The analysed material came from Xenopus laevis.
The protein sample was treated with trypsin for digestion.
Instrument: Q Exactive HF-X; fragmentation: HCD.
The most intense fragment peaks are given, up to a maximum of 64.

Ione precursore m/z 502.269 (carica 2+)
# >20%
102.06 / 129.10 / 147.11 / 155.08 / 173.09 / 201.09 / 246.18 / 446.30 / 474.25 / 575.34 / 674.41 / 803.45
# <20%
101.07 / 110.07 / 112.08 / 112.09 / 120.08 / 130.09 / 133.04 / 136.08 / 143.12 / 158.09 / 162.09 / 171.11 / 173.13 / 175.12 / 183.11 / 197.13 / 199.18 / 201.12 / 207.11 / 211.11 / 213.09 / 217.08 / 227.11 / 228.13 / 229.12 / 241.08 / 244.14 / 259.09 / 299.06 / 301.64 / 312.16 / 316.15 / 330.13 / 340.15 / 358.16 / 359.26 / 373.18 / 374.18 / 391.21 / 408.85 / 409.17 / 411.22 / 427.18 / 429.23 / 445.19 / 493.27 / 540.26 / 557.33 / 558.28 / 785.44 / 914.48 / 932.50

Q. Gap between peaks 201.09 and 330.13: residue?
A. The gap equals 129.04 and corresponds to glutamate (E), which has a residue mass of 129.04.

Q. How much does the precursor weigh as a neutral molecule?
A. With 1.00728 as the proton mass, (m/z − 1.00728) × 2 = 1002.523 Da.

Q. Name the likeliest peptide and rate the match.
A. AEEVESIVK
Probability: 99%
Other possibilities: none in contention

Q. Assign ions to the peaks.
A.
imm E	102.06
y1-H2O+	129.10
y1-NH3+	130.09
y1+	147.11
a2+	173.09
internal-SI-CO	173.13
internal-SI-H2O	183.11
b2+	201.09
internal-SI	201.12
internal-EV-H2O	211.11
internal-ES	217.08
internal-EV	229.12
internal-EE-H2O	241.08
y2+	246.18
internal-EE	259.09
internal-VES	316.15
b3+	330.13
internal-EEV-H2O	340.15
internal-EEV	358.16
y3+	359.26
internal-VESI	429.23
internal-EVES	445.19
y4+	446.30
y5-H2O+	557.33
y5+	575.34
y6+	674.41
y7-H2O+	785.44
y7+	803.45
y8-H2O+	914.48
y8+	932.50

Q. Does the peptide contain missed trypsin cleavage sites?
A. No missed sites.

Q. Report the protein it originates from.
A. inorganic diphosphatase (XELAEV_18034852mg, A0A974CEN2), residues 257 to 265.

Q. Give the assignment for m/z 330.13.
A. The peak at m/z 330.13 belongs to b3+, i.e. the first 3 residues (AEE), charge 1+.